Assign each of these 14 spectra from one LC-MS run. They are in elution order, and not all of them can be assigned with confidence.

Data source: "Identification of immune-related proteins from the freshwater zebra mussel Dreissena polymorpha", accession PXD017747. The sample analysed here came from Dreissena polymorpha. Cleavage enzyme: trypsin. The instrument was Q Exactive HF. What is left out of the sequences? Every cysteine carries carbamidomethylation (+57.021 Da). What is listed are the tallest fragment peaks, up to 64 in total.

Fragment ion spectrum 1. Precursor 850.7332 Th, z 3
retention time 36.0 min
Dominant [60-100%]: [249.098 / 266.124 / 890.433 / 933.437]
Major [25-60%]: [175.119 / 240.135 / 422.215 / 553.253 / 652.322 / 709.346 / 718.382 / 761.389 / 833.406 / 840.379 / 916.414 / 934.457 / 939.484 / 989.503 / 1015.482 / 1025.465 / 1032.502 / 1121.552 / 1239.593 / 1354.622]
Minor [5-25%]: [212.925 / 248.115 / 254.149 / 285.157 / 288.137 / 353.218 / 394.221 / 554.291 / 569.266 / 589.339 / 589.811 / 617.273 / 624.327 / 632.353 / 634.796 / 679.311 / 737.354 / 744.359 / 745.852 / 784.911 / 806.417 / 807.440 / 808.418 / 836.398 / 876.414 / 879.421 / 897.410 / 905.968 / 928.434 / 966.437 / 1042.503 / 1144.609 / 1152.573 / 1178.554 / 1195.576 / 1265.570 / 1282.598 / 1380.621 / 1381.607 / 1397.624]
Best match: HQGVMVGMGQKDSYVGDEAQSK(carb)R
Estimated confidence: 0.40
Next best: HQGVMVGMGQK(carb)DSYVGDEAQSKR 0.35; something unlisted 0.25
Positional isomers that this scan does not fully resolve.
Fragment matches under the best match:
  175.119 y1
  248.115 b2-H2O
  249.098 b2-NH3
  266.124 b2
  285.157 internal QGV
  288.137 internal GVM
  394.221 a4
  422.215 b4
  553.253 b5
  624.327 a6
  632.353 y5
  634.796 b12^2
  652.322 b6
  709.346 b7
  744.359 y6-NH3
  761.389 y6
  840.379 b8
  876.414 y7
  897.410 b9
  916.414 y8-NH3
  933.437 y8
  1015.482 y9-NH3
  1025.465 b10
  1032.502 y9
  1178.554 y10-NH3
  1195.576 y10
  1265.570 y11-NH3
  1282.598 y11
  1397.624 y12

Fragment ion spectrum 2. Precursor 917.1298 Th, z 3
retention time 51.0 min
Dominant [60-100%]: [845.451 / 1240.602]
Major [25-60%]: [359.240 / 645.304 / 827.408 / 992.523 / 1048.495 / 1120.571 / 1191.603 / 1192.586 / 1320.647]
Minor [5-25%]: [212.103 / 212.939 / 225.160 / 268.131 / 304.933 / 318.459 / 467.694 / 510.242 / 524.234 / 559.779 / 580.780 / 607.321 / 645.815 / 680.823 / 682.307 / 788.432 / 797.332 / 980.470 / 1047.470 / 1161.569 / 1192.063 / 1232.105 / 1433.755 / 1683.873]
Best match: VAVPSTVHCDHLIEAQFGGEKDLAR
Estimated confidence: 0.75
Next best: something unlisted 0.25
Fragment matches:
  359.240 y3
  788.432 y7
  827.408 y22^3
  845.451 y8
  992.523 y9
  1048.495 y18^2
  1120.571 y10
  1191.603 y11
  1192.063 y21^2
  1232.105 y22-NH3^2
  1240.602 y22^2
  1320.647 y12
  1433.755 y13
  1683.873 y15

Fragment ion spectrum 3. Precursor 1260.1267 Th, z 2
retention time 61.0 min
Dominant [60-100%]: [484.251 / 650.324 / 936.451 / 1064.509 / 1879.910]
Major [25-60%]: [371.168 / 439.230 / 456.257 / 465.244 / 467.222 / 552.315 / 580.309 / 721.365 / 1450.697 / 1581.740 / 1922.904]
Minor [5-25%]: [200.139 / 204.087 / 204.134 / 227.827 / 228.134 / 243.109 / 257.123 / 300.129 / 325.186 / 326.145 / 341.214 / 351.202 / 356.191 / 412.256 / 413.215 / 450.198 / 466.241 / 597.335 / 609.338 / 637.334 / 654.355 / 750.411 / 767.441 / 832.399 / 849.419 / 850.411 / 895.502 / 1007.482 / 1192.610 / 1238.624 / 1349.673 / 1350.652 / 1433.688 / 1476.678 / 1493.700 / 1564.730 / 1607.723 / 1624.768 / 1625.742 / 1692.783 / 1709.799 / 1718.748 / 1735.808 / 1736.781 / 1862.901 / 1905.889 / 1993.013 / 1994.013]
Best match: AGQNIIGLQMGSNK(carb)GASQAGQNFGK
Estimated confidence: 0.75
Next best: something unlisted 0.25
Fragment matches:
  200.139 internal NI-CO
  204.134 y2
  228.134 internal NI
  243.109 internal QN
  257.123 b3
  300.129 internal GQN
  351.202 y3
  356.191 internal QNI
  371.168 b4
  412.256 internal IGLQ
  413.215 internal GQNI
  456.257 a5
  465.244 y4
  466.241 b5-H2O
  467.222 b5-NH3
  484.251 b5
  580.309 b6-NH3
  597.335 b6
  637.334 b7-NH3
  650.324 y6
  654.355 b7
  721.365 y7
  750.411 b8-NH3
  767.441 b8
  832.399 y8-NH3
  849.419 y8
  895.502 b9
  936.451 y9
  1007.482 y10
  1064.509 y11
  1476.678 y15-NH3
  1493.700 y15
  1607.723 y16-NH3
  1905.889 y19-NH3
  1922.904 y19

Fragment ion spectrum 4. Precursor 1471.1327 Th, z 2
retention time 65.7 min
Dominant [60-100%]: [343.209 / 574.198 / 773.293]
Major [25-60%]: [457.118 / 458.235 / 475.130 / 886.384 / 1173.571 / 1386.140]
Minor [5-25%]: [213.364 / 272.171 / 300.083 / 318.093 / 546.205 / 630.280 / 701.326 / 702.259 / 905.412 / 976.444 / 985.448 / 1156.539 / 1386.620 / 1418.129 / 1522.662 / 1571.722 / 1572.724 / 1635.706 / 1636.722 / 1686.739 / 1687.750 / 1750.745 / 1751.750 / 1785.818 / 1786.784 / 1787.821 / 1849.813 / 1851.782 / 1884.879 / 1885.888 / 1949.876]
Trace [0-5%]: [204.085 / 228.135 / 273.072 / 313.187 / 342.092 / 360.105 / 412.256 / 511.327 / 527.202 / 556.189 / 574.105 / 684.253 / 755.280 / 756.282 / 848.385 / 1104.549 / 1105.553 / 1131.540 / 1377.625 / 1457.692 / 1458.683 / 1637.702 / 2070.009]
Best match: DDSDFPPIVLDN(deam)GSGM(ox)CKAGFAGDDAPR
Estimated confidence: 0.85
Next best: something unlisted 0.15
Formula: C123H185N33O47S2; Mass error: -1.1 ppm; Species: Dreissena polymorpha
Fragment matches:
  272.171 y2
  300.083 b3-H2O
  318.093 b3
  343.209 y3
  458.235 y4
  630.280 y6
  701.326 y7
  756.282 b7-H2O
  848.385 y8
  905.412 y9
  976.444 y10
  1104.549 y11
  1105.553 y11+i
  1386.620 b13

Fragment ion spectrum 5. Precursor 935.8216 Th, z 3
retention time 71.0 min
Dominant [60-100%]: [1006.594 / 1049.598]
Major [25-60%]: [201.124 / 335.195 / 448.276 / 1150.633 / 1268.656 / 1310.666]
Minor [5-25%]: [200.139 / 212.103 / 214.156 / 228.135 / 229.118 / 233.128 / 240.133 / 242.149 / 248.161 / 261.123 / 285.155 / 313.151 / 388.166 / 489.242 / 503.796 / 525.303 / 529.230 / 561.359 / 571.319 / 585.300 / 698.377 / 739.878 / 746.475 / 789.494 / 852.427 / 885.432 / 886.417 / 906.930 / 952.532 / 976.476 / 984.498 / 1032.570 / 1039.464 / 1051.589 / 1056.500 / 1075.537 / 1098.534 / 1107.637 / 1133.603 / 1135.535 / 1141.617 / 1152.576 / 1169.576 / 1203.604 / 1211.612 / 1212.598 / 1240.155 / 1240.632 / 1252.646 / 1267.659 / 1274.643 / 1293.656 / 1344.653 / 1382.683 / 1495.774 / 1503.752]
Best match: GLNPNTTDKDLVNLCTPYGK(carb)IISTK
Estimated confidence: 0.90
Formula: C121H201N33O41S; Mass error: +1.8 ppm; Species: Dreissena polymorpha
Fragment matches:
  200.139 internal LN-CO
  201.124 internal IS
  212.103 internal NP
  228.135 internal LN
  229.118 internal DL
  233.128 internal PY-CO
  248.161 y2
  261.123 internal PY
  285.155 b3
  313.151 internal PNT
  335.195 y3
  388.166 internal NLC
  448.276 y4
  489.242 internal PYGK(carb)
  525.303 y9^2
  561.359 y5
  585.300 b11^2
  739.878 b14-NH3^2
  789.494 y7
  952.532 y8
  1032.570 y9-NH3
  1039.464 b10-NH3
  1049.598 y9
  1056.500 b10
  1133.603 y10-NH3
  1150.633 y10
  1152.576 b11-NH3
  1169.576 b11
  1203.604 y21-H2O^2
  1252.646 y22-NH3^2
  1268.656 b12
  1293.656 y11-NH3
  1310.666 y11
  1382.683 b13
  1495.774 b14

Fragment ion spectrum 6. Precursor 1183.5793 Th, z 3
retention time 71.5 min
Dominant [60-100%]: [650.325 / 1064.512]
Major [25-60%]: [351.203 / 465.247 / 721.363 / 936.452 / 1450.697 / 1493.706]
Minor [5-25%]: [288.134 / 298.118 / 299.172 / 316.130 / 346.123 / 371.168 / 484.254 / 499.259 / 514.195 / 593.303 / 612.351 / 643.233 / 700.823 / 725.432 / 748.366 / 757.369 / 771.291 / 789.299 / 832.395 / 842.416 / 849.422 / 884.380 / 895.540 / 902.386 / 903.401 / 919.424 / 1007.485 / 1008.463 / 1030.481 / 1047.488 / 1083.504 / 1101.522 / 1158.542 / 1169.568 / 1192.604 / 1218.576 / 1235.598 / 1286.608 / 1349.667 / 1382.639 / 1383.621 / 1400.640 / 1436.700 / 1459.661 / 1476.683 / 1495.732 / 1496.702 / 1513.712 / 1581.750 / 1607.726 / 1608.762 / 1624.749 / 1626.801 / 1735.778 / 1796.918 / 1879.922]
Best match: EWTDEQLKAGQNIIGLQMGSNK(carb)GASQAGQNFGK
Estimated confidence: 0.90
Formula: C150H238N46O52S; Mass error: +1.3 ppm; Species: Dreissena polymorpha
Fragment matches:
  288.134 a2
  298.118 b2-H2O
  299.172 internal GLQ
  316.130 b2
  346.123 internal TDE
  351.203 y3
  371.168 internal AGQN
  465.247 y4
  514.195 b4-H2O
  593.303 y5
  643.233 b5-H2O
  650.325 y6
  700.823 b12^2
  721.363 y7
  748.366 b13-H2O^2
  757.369 b13^2
  771.291 b6-H2O
  789.299 b6
  832.395 y8-NH3
  842.416 b15^2
  849.422 y8
  884.380 b7-H2O
  902.386 b7
  919.424 y9-NH3
  936.452 y9
  1007.485 y10
  1030.481 b8
  1047.488 y11-NH3
  1064.512 y11
  1083.504 b9-H2O
  1101.522 b9
  1158.542 b10
  1218.576 y12-NH3
  1235.598 y12
  1286.608 b11
  1349.667 y13
  1382.639 b12-H2O
  1383.621 b12-NH3
  1400.640 b12
  1436.700 y14
  1476.683 y15-NH3
  1493.706 y15
  1495.732 b13-H2O
  1496.702 b13-NH3
  1513.712 b13
  1607.726 y16-NH3
  1624.749 y16
  1626.801 b14
  1735.778 y17-NH3
  1796.918 b16

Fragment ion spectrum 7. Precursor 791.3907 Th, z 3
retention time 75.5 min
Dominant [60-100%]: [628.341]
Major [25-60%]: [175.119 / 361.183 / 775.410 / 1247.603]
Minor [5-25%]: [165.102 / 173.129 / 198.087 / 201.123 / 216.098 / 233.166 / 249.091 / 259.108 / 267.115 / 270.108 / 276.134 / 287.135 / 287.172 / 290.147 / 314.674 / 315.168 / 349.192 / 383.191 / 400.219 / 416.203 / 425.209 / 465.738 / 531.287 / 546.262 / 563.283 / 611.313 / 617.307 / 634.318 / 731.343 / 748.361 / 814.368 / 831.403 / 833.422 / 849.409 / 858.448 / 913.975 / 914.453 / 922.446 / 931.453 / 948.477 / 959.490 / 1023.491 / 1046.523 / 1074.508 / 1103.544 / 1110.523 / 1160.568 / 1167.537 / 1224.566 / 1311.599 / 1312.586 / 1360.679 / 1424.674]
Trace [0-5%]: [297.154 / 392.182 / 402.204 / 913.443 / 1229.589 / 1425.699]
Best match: (carb)-KDLYANTVLSGGSTM(ox)FPGIADR
Estimated confidence: 0.80
Next best: K(carb)DLYANTVLSGGSTM(ox)FPGIADR 0.10
Positional isomers that this scan does not fully resolve.
Fragment matches under the best match:
  173.129 internal TV-CO
  175.119 y1
  198.087 internal NT-H2O
  201.123 internal TV
  216.098 internal NT
  249.091 internal TM(ox)
  270.108 b2-NH3
  287.135 b2
  290.147 y2
  297.154 internal NTV-H2O
  314.674 y6^2
  315.168 internal NTV
  361.183 y3
  383.191 b3-NH3
  392.182 internal DLY
  400.219 b3
  416.203 b7-H2O^2
  425.209 b7^2
  465.738 b8-H2O^2
  531.287 y5
  563.283 b4
  611.313 y6-NH3
  628.341 y6
  634.318 b5
  748.361 b6
  775.410 y7
  831.403 b7-H2O
  849.409 b7
  858.448 y8-CH4SO
  922.446 y8
  931.453 b8-NH3
  948.477 b8
  959.490 y9-CH4SO
  1023.491 y9
  1046.523 y10-CH4SO
  1103.544 y11-CH4SO
  1110.523 y10
  1160.568 y12-CH4SO
  1167.537 y11
  1224.566 y12
  1247.603 y13-CH4SO
  1311.599 y13
  1360.679 y14-CH4SO
  1424.674 y14

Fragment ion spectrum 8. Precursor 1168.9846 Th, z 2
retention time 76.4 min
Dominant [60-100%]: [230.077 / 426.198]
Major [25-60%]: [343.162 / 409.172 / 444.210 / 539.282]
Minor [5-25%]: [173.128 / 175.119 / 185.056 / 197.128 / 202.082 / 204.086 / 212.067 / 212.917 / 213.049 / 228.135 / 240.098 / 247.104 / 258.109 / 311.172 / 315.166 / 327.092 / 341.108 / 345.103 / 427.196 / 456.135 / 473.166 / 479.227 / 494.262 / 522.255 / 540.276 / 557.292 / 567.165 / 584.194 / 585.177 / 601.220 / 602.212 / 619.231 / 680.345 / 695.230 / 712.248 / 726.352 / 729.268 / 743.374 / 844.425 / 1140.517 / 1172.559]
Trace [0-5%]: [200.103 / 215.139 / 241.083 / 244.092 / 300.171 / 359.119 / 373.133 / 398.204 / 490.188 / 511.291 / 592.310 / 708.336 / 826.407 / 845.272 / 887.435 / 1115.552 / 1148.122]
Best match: DNLTLWTSDAQNDDQQEDNN picked at isotope +1
Estimated confidence: 0.90
Formula: C93H138N28O43; Species: Dreissena polymorpha
Fragment matches:
  197.128 internal LT-H2O
  200.103 internal AQ
  202.082 a2
  212.067 b2-H2O
  213.049 b2-NH3
  215.139 internal LT
  228.135 internal NL
  230.077 b2
  240.098 internal QE-H2O
  244.092 internal DQ
  247.104 y2
  258.109 internal QE
  300.171 internal LW
  315.166 a3
  343.162 b3
  345.103 y3-NH3
  359.119 internal DDQ
  373.133 internal QED
  426.198 b4-H2O
  444.210 b4
  473.166 y4-H2O
  539.282 b5-H2O
  557.292 b5
  601.220 y5-H2O
  602.212 y5-NH3
  619.231 y5
  726.352 b6-NH3
  743.374 b6
  826.407 b7-H2O
  844.425 b7

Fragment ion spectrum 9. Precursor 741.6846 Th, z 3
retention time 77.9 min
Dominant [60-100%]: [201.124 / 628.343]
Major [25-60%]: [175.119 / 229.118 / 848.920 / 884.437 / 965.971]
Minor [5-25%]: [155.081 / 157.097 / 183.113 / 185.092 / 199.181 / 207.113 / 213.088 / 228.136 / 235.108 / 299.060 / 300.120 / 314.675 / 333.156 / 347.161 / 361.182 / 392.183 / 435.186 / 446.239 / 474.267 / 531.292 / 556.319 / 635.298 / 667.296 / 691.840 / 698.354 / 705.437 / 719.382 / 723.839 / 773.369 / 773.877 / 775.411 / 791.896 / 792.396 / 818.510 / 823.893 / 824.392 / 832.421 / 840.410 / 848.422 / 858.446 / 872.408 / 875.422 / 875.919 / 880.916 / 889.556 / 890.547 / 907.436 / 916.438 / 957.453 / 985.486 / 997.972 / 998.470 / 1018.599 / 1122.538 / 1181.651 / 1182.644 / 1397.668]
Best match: no reliable match

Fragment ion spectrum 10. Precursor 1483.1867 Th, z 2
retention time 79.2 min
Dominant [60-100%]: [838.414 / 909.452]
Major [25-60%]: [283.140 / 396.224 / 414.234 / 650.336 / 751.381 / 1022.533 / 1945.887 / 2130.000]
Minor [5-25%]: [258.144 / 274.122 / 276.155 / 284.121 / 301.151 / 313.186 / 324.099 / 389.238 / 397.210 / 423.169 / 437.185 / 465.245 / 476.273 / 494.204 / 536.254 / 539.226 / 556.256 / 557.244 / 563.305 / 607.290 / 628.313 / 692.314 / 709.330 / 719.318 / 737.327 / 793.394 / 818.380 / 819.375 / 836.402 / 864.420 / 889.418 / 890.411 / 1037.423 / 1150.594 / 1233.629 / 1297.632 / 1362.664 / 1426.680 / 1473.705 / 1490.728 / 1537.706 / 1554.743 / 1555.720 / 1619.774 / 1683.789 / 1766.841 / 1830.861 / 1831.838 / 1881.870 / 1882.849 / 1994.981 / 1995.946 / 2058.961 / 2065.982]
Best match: EK(carb)LCYVALDFEQEM(ox)QIASTSSSLEK
Estimated confidence: 0.90
Formula: C126H201N31O47S2; Mass error: -4.9 ppm; Species: Dreissena polymorpha
Fragment matches:
  258.144 y2-H2O
  274.122 internal LC
  276.155 y2
  283.140 b2-H2O
  284.121 b2-NH3
  301.151 b2
  313.186 internal QIA
  324.099 internal CY
  389.238 y3
  396.224 b3-H2O
  397.210 b3-NH3
  414.234 b3
  423.169 internal CYV
  437.185 internal LCY
  476.273 y4
  494.204 internal CYVA
  536.254 internal LCYV
  556.256 b4-H2O
  557.244 b4-NH3
  563.305 y5
  650.336 y6
  709.330 a5
  719.318 b5-H2O
  737.327 b5
  751.381 y7
  818.380 b6-H2O
  819.375 b6-NH3
  836.402 b6
  838.414 y8
  889.418 b7-H2O
  890.411 b7-NH3
  909.452 y9
  1022.533 y10
  1150.594 y11
  1233.629 y12-CH4SO
  1297.632 y12
  1426.680 y13
  1490.728 y14-CH4SO
  1537.706 y14-NH3
  1554.743 y14
  1619.774 y15-CH4SO
  1683.789 y15
  1766.841 y16-CH4SO
  1830.861 y16
  1881.870 y17-CH4SO
  1945.887 y17
  2058.961 y18
  2065.982 y19-CH4SO
  2130.000 y19

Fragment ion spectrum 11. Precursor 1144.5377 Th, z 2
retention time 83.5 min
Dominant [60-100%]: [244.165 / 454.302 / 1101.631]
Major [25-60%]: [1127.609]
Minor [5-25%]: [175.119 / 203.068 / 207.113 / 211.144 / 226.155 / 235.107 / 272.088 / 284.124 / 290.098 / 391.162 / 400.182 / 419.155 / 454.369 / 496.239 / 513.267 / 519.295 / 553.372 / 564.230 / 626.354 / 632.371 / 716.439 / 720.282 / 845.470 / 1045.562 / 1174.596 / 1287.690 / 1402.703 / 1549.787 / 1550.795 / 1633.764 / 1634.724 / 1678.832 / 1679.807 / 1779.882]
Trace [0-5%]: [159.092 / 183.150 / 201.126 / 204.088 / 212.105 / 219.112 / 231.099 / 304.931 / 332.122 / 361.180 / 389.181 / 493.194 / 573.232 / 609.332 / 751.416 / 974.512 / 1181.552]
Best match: SDSFATEFDLEAEEYVPLPK picked at isotope +1
Estimated confidence: 0.99
Formula: C104H151N21O37; Species: Dreissena polymorpha
Fragment matches:
  183.150 internal PL-CO
  203.068 b2
  207.113 internal SF-CO
  211.144 internal PL
  219.112 internal FA
  226.155 y2-H2O
  231.099 internal TE
  235.107 internal SF
  244.165 y2
  272.088 b3-H2O
  290.098 b3
  419.155 b4-H2O
  454.302 y4
  493.194 internal TEFD
  553.372 y5
  716.439 y6
  720.282 b7-H2O
  845.470 y7
  974.512 y8
  1045.562 y9
  1174.596 y10
  1287.690 y11
  1402.703 y12
  1549.787 y13
  1550.795 y13+i
  1678.832 y14
  1779.882 y15

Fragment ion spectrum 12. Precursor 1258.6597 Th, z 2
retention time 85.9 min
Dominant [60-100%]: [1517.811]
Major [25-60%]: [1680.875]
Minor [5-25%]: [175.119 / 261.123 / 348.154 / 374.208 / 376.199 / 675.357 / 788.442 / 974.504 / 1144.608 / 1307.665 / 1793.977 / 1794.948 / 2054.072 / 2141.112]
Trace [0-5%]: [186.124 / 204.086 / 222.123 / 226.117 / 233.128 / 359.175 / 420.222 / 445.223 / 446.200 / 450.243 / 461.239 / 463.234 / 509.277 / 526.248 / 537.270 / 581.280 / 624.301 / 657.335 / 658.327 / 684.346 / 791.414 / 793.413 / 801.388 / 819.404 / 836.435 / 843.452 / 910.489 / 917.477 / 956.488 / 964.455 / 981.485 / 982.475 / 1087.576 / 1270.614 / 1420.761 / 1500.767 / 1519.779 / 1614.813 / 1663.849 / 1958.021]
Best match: FGK(carb)SPYLYPLYGLGELPQGFAR
Estimated confidence: 0.65
Next best: (carb)-FGKSPYLYPLYGLGELPQGFAR 0.25
Positional isomers that this scan does not fully resolve.
Species: Dreissena polymorpha
Fragment matches under the best match:
  175.119 y1
  226.117 internal PQ
  233.128 internal PY-CO
  261.123 internal PY
  348.154 internal SPY
  359.175 b3-NH3
  374.208 internal PYL
  376.199 b3
  445.223 b4-H2O
  446.200 b4-NH3
  450.243 y4
  461.239 internal SPYL
  463.234 b4
  537.270 internal PYLY
  658.327 y6-NH3
  675.357 y6
  788.442 y7
  791.414 b14-H2O^2
  819.404 b7-NH3
  836.435 b7
  917.477 y8
  956.488 y9-H2O
  974.504 y9
  981.485 b8-H2O
  982.475 b8-NH3
  1087.576 y10
  1144.608 y11
  1307.665 y12
  1420.761 y13
  1500.767 y14-NH3
  1517.811 y14
  1663.849 y15-NH3
  1680.875 y15
  1793.977 y16
  2054.072 y18
  2141.112 y19

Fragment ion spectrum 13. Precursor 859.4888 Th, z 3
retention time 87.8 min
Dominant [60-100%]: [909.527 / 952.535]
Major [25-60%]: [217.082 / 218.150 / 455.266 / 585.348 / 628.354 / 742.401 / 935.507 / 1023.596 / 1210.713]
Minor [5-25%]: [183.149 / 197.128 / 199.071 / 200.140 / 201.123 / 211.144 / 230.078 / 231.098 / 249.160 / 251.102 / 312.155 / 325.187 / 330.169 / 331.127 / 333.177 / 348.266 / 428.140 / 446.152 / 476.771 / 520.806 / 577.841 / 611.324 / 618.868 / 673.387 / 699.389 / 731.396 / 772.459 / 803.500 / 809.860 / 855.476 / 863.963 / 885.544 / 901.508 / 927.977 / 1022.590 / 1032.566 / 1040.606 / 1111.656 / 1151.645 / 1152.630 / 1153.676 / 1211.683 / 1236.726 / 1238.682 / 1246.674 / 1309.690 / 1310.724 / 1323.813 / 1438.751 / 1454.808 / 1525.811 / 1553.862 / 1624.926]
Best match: no confident match

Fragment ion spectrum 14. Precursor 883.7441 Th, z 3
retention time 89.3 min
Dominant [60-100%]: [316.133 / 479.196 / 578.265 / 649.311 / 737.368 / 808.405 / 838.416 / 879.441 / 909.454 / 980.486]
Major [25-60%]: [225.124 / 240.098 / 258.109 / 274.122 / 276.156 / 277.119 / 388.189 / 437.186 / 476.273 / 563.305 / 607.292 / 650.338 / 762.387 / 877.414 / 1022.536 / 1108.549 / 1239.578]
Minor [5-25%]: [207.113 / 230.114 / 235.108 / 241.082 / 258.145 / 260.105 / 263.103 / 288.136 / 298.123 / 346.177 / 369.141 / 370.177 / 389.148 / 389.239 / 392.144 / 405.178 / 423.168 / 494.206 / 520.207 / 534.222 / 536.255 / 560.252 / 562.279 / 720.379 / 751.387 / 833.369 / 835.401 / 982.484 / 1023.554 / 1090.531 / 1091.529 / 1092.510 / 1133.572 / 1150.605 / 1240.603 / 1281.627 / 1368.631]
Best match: unassigned